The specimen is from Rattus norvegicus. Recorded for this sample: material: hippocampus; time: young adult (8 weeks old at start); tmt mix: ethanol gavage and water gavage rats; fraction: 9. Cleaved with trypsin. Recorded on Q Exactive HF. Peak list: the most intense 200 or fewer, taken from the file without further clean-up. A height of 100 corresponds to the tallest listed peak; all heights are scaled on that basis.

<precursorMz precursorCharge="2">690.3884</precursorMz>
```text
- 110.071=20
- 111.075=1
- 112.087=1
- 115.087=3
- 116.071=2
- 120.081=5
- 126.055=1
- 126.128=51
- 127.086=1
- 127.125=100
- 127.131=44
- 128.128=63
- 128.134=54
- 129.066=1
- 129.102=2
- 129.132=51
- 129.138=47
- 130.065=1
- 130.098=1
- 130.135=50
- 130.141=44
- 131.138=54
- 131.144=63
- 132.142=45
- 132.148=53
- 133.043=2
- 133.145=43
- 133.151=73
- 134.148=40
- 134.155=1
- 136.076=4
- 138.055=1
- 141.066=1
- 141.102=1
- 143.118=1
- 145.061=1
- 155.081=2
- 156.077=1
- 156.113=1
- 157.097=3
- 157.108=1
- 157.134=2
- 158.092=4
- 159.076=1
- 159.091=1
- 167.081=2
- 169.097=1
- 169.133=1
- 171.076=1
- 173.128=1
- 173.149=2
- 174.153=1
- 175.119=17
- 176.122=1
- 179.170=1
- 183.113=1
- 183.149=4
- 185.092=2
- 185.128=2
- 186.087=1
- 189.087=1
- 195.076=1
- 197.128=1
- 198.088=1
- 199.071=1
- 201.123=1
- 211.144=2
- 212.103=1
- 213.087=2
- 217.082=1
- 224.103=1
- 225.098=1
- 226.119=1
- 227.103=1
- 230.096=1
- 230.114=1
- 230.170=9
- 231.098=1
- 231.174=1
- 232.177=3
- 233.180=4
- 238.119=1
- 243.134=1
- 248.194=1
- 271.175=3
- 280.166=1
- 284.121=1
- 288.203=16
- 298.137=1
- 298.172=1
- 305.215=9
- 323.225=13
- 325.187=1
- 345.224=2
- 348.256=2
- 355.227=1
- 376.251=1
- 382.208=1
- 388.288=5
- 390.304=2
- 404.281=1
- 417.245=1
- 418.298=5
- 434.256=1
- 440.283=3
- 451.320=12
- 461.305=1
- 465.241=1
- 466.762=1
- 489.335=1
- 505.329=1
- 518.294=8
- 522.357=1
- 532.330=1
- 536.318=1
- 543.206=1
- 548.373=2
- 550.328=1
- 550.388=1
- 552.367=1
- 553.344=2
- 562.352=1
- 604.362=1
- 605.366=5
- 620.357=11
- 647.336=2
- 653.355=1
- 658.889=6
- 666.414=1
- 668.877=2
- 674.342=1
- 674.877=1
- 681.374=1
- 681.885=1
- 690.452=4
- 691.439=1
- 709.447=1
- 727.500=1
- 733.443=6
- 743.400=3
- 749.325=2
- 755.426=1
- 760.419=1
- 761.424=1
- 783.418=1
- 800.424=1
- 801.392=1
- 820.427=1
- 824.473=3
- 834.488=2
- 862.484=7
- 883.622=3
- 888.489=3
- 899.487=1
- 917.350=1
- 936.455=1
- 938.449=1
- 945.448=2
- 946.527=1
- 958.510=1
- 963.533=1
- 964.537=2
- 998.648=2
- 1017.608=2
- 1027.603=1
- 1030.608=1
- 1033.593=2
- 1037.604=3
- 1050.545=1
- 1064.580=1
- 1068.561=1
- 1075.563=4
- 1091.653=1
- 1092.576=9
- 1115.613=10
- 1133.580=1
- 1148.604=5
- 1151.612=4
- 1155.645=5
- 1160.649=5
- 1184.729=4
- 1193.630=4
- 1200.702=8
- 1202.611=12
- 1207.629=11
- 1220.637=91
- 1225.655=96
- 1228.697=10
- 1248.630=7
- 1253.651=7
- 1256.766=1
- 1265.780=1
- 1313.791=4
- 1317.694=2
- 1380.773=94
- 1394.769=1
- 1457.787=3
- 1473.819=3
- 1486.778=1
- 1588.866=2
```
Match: [TMTpro]-ISDLETELR
Conf.: good
Elemental formula: C53[13C]7H103N13[15N]2O21; Theoretical neutral mass: 1378.7628 Da; Precursor mass error: -0.4 ppm; Matched intensity: 61%; Backbone bonds with an ion: 8 of 8; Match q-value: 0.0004; From protein: Outer dense fiber of sperm tails 2-like (Odf2l, A0A8I5ZXN4); Location: 602-610; Taxon: Rattus norvegicus; Neutral mass: 1378.762 Da; Order not shown by the fragments: none
Peak labels:
- tag reporter, 127.125
- tag reporter, 133.151
- tag reporter, 128.128
- tag reporter, 131.144
- tag reporter, 128.134
- tag reporter, 131.138
- tag reporter, 132.148
- tag reporter, 129.132
- tag reporter, 126.128
- tag reporter, 130.135
- tag reporter, 129.138
- tag reporter, 132.142
- tag reporter, 130.141
- tag reporter, 127.131
- tag reporter, 133.145
- tag reporter, 134.148
- y1, 175.119
- y2, 288.203
- b3, 620.357
- cleaved tag, 305.215
- b7, 1092.576
- y4, 518.294
- b5, 862.484
- b4, 733.443
- b1, 418.298
- y1-NH3, 158.092
- y6-NH3, 743.400
- y2-NH3, 271.175
- a1, 390.304
- y5, 647.336
- y8-NH3, 945.448
- a5, 834.488
- a7, 1064.580
- imm R-NH3, 112.087
- y1 isotope, 176.122
- y3, 417.245
- b6, 963.533
- b2, 505.329
- y1-H2O, 157.108
- y6, 760.419
- tag reporter, 134.155